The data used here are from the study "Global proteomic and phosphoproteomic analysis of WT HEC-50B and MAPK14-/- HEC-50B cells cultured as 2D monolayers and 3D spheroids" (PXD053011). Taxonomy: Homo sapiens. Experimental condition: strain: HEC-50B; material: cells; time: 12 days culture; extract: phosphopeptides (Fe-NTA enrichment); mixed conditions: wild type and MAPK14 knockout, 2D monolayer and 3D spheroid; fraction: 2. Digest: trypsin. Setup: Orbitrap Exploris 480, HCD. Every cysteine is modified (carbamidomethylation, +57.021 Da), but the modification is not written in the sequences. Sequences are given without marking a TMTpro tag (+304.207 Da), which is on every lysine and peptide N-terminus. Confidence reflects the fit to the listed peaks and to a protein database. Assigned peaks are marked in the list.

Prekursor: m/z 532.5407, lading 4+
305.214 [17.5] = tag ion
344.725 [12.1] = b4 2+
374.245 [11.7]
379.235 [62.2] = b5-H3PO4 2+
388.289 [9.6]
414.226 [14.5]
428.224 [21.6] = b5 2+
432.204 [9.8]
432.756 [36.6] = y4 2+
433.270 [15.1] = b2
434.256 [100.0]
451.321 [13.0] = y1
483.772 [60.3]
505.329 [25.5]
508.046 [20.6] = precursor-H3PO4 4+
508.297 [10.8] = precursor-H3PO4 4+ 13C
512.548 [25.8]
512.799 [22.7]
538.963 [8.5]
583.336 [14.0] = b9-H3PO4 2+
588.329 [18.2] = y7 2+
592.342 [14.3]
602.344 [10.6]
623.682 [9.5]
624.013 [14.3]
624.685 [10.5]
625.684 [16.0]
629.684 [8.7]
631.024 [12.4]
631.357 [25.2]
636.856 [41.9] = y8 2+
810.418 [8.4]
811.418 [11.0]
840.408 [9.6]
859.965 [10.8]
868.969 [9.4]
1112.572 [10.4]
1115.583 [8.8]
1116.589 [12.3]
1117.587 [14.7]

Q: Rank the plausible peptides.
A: GAVRS[Phospho]PPVDCPRK (99%)

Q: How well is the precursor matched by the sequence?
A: Error +0.9 ppm vs. calculated m/z 532.5402.

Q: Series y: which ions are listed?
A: y1, y4, y7 and y8.

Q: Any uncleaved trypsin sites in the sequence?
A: The chain stayed uncut after R4 and R12, which makes 2.